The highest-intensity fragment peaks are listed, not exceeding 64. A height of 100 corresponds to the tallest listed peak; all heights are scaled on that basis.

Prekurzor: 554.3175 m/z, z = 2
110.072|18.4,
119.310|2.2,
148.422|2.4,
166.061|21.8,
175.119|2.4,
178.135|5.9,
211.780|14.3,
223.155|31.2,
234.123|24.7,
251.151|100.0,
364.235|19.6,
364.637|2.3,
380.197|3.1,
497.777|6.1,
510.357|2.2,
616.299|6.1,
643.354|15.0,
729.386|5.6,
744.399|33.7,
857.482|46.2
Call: LHITPNERK
Conf.: very strong
Could also be: none found
Chemical formula: C48H82N16O14; Share of listed intensity explained: 74%; Bond coverage: 4 of 8; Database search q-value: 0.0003; From protein: Probable hydrolase YhcX (yhcX, P54608); Residues: 346-354; Taxon: Bacillus subtilis
Peak labels:
110.072	imm H
223.155	a2
251.151	b2
364.235	b3
497.777	y8++
643.354	y5
744.399	y6
857.482	y7

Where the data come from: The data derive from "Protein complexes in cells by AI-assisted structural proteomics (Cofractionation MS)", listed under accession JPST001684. Taxon: Bacillus subtilis subsp. subtilis str. 168. Conditions of this sample: strain: 168. Enzymatic digestion was performed using trypsin. The experiment used Q Exactive as its mass spectrometer.